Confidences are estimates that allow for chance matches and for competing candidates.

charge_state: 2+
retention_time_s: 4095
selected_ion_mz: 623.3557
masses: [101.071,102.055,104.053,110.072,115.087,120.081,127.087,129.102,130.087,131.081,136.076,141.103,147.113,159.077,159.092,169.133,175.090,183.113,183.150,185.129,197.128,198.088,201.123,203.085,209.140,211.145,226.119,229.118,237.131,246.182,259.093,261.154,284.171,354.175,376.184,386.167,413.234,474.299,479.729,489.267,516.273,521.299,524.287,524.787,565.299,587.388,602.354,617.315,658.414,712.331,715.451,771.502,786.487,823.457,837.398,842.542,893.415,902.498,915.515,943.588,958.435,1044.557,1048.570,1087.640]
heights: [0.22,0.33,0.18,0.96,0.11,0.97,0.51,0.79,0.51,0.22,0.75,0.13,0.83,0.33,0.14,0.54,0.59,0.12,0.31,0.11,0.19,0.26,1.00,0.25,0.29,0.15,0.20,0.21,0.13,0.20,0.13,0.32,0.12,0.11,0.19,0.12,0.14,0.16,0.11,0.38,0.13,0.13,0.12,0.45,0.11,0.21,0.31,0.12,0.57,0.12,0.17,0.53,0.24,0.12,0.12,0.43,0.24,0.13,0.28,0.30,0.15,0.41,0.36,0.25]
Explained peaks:
m/z 147.113: y1 +K
m/z 246.182: y2 +V
m/z 474.299: y4 +EV
m/z 587.388: y5 +I
m/z 658.414: y6 +A
m/z 771.502: y7 +L
m/z 842.542: y8 +A
m/z 943.588: y9 +T
m/z 1087.640: y11 +GS
m/z 159.077: b2 +AS
m/z 129.102: y1-18
m/z 130.087: y1-17
m/z 198.088: b3-18
m/z 386.167: b5-18
m/z 131.081: a2
m/z 102.055: immonium E
What it could be:
1) ASGSTALAIEVVK [99%]
PTMs: none
Chemical formula: C54H96N14O19
Precursor error: -0.6 ppm
Matched intensity: 31%
Backbone bonds with an ion: 9 of 12
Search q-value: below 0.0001
Protein's organism: Mus musculus
Observed mass: 1244.697 Da

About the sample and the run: Sampled organism(s): Mus musculus. Conditions of this sample: strain: C57BL/10J; extract: SDS lysate, MED FASP LysC and trypsin digest. The proteins had been digested by trypsin. Tandem mass spectra were obtained on Q Exactive HF by means of HCD fragmentation.